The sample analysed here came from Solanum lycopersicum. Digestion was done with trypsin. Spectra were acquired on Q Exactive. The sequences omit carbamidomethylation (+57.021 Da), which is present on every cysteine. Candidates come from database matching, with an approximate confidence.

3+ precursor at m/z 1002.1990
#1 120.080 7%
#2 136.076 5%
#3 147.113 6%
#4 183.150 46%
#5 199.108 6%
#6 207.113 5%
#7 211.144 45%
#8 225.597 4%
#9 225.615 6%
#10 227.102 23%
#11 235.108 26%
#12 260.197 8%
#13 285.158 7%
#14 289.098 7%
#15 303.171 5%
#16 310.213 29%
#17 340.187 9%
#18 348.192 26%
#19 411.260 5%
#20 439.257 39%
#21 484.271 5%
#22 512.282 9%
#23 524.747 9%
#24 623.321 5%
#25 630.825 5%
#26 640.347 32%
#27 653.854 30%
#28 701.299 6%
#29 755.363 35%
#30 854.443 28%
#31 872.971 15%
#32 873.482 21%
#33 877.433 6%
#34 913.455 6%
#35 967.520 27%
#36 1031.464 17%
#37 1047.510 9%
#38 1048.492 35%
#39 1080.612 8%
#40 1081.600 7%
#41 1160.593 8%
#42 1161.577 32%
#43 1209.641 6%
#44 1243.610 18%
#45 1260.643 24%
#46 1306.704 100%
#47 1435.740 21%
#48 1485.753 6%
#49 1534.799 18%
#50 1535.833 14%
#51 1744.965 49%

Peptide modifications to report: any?
Nope.

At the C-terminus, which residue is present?
Lysine, written K.

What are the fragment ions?
147.113 -> y1, 260.197 -> y2, 512.282 -> y4, 640.347 -> y6, 755.363 -> y7, 854.443 -> y8, 967.520 -> y9, 484.271 -> y9^2, 1080.612 -> y10, 1209.641 -> y11, 1306.704 -> y12, 653.854 -> y12^2, 1435.740 -> y13, 1534.799 -> y14, 1744.965 -> y16, 872.971 -> y16^2, 235.108 -> b2, 348.192 -> b3, 877.433 -> b7, 1048.492 -> b9, 1161.577 -> b10, 1260.643 -> b11, 623.321 -> y6-NH3, 1031.464 -> b9-NH3, 1243.610 -> b11-NH3, 207.113 -> a2, 183.150 -> internal-PI-CO, 199.108 -> internal-EP-CO, 211.144 -> internal-PI, 227.102 -> internal-EP, 285.158 -> internal-NGL, 289.098 -> internal-CQ, 310.213 -> internal-LVP, 340.187 -> internal-PEI, 439.257 -> internal-PIVE, 136.076 -> immonium Y

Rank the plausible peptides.
#1 YAIICQQNGLVPIVEPEILVDGAHDIK (confident)

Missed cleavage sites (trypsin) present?
Missed sites: 0.

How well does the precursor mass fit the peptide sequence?
Calculated m/z 1002.1986 implies an error of +0.4 ppm.

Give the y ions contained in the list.
y1, y2, y4, y6, y7, y8, y9, y10, y11, y12, y13, y14 and y16.

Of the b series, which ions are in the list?
b2, b3, b7, b9, b10 and b11.